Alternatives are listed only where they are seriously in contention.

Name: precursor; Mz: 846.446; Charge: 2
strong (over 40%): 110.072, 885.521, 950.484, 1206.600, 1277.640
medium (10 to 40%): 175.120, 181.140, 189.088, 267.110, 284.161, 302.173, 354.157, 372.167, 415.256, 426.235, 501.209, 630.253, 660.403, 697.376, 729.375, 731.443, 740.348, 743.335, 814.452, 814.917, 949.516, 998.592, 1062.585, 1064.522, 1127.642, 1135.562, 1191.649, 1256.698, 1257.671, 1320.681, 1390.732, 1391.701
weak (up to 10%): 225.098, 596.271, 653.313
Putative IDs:
  TSILAAANPISGHYDR(+6), almost certain, 99%
Mods: a heavy SILAC label on R16
Calculated mass: 1690.8734 Da
Matched intensity: 48%
Observed mass: 1690.877 Da
Residues the ladder does not order: T1-S2, P9-I10, G12-D15
Interpreted peaks:
* 110.072 = imm H
* 181.140 = y1
* 189.088 = b2
* 284.161 = b3-18
* 302.173 = b3
* 415.256 = b4
* 653.313 = y5
* 740.348 = y6
* 950.484 = y8
* 1064.522 = y9
* 1135.562 = y10
* 1206.600 = y11
* 1277.640 = y12
* 1390.732 = y13

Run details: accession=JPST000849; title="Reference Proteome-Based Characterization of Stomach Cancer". Taxon: Homo sapiens. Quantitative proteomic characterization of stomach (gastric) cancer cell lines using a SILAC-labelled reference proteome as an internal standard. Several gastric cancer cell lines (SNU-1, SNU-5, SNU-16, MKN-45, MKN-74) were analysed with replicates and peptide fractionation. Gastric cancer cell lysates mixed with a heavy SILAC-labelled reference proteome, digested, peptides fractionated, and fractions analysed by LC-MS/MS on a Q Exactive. Recorded for this sample: strain: SNU-16; material: cells; health: stomach cancer; fraction: fraction 6. The protein sample was treated with trypsin for digestion. The mass spectrometer used was Q Exactive, with HCD as the fragmentation method.